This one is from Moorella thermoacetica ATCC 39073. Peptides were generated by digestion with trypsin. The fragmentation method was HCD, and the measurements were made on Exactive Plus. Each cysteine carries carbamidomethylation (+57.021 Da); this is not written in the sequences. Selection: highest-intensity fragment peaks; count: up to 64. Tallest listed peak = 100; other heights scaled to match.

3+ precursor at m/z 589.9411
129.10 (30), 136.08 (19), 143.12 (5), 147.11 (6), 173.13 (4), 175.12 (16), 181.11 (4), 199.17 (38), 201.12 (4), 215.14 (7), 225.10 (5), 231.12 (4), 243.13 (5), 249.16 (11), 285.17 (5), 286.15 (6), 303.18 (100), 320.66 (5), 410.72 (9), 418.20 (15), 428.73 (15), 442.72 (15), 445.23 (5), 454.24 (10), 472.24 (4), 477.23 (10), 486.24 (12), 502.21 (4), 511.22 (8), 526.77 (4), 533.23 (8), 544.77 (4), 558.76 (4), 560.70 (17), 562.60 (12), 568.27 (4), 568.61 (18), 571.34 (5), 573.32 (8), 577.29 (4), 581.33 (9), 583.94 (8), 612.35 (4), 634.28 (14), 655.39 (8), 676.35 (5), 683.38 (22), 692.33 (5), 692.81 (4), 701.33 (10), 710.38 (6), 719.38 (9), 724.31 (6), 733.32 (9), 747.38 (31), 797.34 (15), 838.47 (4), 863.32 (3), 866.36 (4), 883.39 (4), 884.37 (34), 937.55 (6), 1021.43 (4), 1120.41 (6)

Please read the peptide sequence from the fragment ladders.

The precursor has m/z 589.9411 and charge 3+, which gives a neutral mass of 1766.801 Da.

y ions, from the C-terminus, starting at water plus a proton (19.018):
y1 175.12: +156.10 = R
y2 303.18: +128.06 = Q
y3 418.20: +115.02 = D
y4 533.23: +115.03 = possibly D
y5 634.28: +101.05 = T
y6 797.34: +163.06 = Y
y7 884.37: +87.03 = S
y8 1021.43: +137.06 = H
Delta (MH+ - last y): 746.38 = a gap, left open

b ladder as read from the N-terminus, with a proton (1.007) as the base:
b? 676.35: +675.34 = a gap, left open
b? 747.38: +71.03 = A

The steps fix [675.34 Da]AHSYT[115.03 Da]DQR, where a mass stands for residues that they leave open.

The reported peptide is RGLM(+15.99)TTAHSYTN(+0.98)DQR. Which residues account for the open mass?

Gap 675.34 -> RGLM(+15.99)TT (675.337)
Gap 115.03 -> N(+0.98) (115.027)
Peptide mass: 1766.801 Da (calculated).

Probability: 99%
Fragment annotation: imm. Y = 136.08 | y1 = 175.12 | internal HS = 225.10 | y2-H2O = 285.17 | y2-NH3 = 286.15 | y2 = 303.18 | y3 = 418.20 | b8²⁺ = 442.72 | b9-H2O²⁺ = 477.23 | b9²⁺ = 486.24 | y8-H2O²⁺ = 502.21 | y8²⁺ = 511.22 | y4 = 533.23 | b10-H2O²⁺ = 558.76 | p-CH4SO³⁺ = 568.61 | p-H2O³⁺ = 583.94 | b6-CH4SO = 612.35 | y5 = 634.28 | b6 = 676.35 | b7-CH4SO = 683.38 | a7 = 719.38 | b13-H2O²⁺ = 724.31 | b13²⁺ = 733.32 | b7 = 747.38 | y6 = 797.34 | y7-H2O = 866.36 | y7 = 884.37 | y8 = 1021.43